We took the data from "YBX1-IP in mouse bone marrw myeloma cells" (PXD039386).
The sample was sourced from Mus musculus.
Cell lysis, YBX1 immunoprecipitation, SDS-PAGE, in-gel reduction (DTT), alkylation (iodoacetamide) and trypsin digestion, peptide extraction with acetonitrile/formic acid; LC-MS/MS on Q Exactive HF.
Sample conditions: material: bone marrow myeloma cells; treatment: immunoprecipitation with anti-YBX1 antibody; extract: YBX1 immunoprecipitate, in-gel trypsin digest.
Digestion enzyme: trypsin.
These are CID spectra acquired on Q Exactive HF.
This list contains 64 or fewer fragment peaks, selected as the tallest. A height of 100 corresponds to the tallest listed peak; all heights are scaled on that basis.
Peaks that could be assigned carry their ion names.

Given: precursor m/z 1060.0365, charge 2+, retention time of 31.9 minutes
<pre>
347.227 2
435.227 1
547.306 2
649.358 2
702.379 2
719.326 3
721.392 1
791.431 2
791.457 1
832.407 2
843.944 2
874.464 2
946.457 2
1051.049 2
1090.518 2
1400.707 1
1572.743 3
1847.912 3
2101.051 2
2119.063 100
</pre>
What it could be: not identified
Precursor neutral mass: 2118.058 Da